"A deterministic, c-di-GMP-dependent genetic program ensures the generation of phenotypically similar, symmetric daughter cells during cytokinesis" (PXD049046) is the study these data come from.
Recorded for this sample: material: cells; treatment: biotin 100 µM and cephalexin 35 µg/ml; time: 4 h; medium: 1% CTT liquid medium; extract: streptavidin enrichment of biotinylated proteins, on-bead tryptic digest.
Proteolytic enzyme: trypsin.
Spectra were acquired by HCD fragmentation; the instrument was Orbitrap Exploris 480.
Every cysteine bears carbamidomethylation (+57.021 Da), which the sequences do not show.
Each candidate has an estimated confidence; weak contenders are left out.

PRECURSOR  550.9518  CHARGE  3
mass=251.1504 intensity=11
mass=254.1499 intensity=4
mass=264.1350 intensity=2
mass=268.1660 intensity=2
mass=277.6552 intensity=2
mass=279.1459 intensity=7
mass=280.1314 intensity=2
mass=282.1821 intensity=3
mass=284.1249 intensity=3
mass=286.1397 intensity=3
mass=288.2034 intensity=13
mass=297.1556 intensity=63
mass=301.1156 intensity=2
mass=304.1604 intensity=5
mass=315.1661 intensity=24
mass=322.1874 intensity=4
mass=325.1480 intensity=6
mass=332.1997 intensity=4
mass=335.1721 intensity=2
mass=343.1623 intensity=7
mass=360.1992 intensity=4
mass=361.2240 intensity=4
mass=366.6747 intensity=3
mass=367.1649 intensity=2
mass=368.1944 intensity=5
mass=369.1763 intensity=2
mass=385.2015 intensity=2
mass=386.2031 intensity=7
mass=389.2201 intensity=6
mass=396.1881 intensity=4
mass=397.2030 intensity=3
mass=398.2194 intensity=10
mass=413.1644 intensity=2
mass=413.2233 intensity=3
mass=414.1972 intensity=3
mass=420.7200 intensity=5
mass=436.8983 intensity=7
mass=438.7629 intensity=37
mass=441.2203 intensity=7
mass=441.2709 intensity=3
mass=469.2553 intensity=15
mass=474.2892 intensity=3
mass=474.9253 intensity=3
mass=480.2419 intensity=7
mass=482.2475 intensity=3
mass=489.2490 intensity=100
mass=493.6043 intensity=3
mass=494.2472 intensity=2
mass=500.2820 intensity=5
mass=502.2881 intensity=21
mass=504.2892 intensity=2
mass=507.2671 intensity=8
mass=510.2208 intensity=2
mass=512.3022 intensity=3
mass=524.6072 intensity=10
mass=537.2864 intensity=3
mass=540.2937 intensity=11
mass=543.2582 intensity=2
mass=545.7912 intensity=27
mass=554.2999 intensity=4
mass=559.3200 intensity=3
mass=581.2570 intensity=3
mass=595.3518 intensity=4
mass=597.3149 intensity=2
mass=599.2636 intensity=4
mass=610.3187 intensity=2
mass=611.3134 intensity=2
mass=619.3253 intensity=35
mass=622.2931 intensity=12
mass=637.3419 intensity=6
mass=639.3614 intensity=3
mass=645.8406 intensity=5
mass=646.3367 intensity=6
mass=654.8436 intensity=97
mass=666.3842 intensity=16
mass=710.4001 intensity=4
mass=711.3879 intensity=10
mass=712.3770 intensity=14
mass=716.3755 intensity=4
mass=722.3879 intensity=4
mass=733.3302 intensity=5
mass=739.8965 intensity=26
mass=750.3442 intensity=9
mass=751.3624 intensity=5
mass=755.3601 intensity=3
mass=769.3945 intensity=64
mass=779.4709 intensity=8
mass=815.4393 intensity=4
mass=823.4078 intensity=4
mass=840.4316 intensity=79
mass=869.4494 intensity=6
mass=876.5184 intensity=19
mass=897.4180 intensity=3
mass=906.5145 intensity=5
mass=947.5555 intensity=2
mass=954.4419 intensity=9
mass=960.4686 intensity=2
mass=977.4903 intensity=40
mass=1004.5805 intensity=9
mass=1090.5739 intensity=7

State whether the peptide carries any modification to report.
Modifications to report: none.

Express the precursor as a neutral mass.
1649.834 Da, from (m/z − 1.00728) × 3.

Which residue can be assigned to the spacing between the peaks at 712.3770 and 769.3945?
The difference is 57.0175, which corresponds to glycine (G), residue mass 57.0215.

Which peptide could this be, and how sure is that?
GDGLAFIHAGGTLHER
Match probability: 0.99

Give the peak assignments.
489.2490 -> y9++; 654.8436 -> y12++; 840.4316 -> y8; 769.3945 -> y7; 977.4903 -> y9; 619.3253 -> y11++; 545.7912 -> y10++; 739.8965 -> y14++; 315.1661 -> a4; 469.2553 -> AFIH internal; 712.3770 -> y6; 251.1504 -> IH internal; 398.2194 -> FIH internal; 711.3879 -> y13++; 386.2031 -> a5; 441.2203 -> y3; 1090.5739 -> y10; 480.2419 -> y9-H2O++; 343.1623 -> b4; 646.3367 -> y12-NH3++; 325.1480 -> b4-H2O; 389.2201 -> GLAF internal; 637.3419 -> y5-H2O; 420.7200 -> y8++; 304.1604 -> y2; 645.8406 -> y12-H2O++; 554.2999 -> y4; 332.1997 -> LAF internal; 322.1874 -> IHA internal; 823.4078 -> y8-NH3; 396.1881 -> b5-H2O; 397.2030 -> b8-H2O++; 286.1397 -> DGL internal; 414.1972 -> b5; 385.2015 -> y7++; 960.4686 -> y9-NH3; 277.6552 -> y4++; 610.3187 -> y11-H2O++; 543.2582 -> b6-H2O

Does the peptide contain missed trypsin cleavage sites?
None present.

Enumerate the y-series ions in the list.
y2, y3, y4, y6, y7, y8, y9, y10, y11, y12, y13 and y14.